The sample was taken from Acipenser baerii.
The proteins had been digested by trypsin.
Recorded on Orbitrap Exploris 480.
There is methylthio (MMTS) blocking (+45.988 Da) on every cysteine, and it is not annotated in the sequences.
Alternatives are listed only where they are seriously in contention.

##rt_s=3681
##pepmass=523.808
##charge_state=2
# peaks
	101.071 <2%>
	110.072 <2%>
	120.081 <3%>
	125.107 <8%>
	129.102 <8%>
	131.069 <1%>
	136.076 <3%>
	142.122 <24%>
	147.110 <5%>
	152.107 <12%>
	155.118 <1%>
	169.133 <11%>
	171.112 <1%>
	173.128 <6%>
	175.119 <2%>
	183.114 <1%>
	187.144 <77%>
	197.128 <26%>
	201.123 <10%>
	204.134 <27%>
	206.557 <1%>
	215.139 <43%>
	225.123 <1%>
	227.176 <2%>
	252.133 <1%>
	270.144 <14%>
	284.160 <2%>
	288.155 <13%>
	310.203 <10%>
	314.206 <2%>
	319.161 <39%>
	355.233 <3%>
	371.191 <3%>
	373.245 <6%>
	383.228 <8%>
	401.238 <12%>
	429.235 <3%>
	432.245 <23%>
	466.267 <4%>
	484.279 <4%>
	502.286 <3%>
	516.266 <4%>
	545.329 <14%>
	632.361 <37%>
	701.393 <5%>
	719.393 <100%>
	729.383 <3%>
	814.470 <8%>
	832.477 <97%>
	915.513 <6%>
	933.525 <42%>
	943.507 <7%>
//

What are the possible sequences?
LTLSSLIDGK
Estimated probability: 99%

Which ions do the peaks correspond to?
y7 (719.393), y8 (832.477), a2 (187.144), b2 (215.139), y9 (933.525), y3 (319.161), y6 (632.361), y2 (204.134), b2-18 (197.128), y4 (432.245), internal-LSS-18 (270.144), y5 (545.329), internal-LSS (288.155), internal-LSSL (401.238), internal-LS (201.123), y8-18 (814.470), y1-18 (129.102), internal-LS-28 (173.128), y9-18 (915.513), b5-18 (484.279), internal-SLID (429.235), b5 (502.286), internal-SLI (314.206), internal-LI (227.176), internal-LS-18 (183.114)

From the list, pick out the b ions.
b2 and b5.

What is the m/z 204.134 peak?
It is y2 at m/z 204.134: the last 2 residues (GK), charge 1+.

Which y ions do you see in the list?
y2, y3, y4, y5, y6, y7, y8 and y9.

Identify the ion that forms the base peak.
The peak at m/z 719.393 belongs to y7, i.e. the last 7 residues (SSLIDGK), charge 1+.